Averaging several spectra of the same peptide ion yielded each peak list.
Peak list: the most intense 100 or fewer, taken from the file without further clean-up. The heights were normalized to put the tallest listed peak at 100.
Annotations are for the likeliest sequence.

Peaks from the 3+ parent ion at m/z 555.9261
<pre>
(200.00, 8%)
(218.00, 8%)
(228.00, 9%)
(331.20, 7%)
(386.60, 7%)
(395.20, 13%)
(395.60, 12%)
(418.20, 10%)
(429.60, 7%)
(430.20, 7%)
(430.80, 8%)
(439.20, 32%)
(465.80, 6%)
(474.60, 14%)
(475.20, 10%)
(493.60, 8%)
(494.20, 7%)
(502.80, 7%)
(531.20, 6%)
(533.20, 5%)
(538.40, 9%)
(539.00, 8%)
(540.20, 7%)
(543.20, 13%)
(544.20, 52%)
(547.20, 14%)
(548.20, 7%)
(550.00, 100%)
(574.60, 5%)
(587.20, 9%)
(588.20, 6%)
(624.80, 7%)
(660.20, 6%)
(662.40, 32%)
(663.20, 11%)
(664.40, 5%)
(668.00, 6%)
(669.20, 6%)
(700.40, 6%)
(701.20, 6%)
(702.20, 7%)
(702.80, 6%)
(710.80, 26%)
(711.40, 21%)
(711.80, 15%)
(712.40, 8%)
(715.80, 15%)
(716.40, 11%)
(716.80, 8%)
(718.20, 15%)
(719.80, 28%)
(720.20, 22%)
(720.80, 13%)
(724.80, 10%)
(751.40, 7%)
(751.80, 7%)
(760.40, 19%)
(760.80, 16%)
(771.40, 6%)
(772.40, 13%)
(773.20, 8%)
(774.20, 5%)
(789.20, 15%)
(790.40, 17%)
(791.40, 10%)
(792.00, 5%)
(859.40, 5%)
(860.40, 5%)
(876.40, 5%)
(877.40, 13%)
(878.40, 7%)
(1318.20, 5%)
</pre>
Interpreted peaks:
550.00: parent-H2O+++
439.20: y8++
662.40: y6
719.80: y13++
710.80: y13-H2O++
760.40: b14++
790.40: y7
715.80: b13-H2O++
789.20: b7
718.20: b6
474.60: y9++
547.20: y5
877.40: y8
395.20: b7++
418.20: y4
724.80: b13++
791.40: y7 13C
587.20: b5
228.00: b2
218.00: y2
200.00: a2 or y2-H2O
624.80: b11++
429.60: b8-H2O++
878.40: y8 13C
751.40: b14-H2O++
502.80: b9++
331.20: y3
669.20: y12++
701.20: b6-NH3
465.80: y9-H2O++
531.20: y10-H2O++
876.40: b8
ID: NLTEEMASQDESIAK
Probability correct: 99%
Calculated monoisotopic mass: 1664.7563 Da
Bond coverage: 12 of 14
Residues whose order the peaks leave open: N1-L2

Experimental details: The sample was prepared from Danio rerio. Fragmentation was done with CID. Fragments were measured at unit resolution, so match them within 0.5 m/z.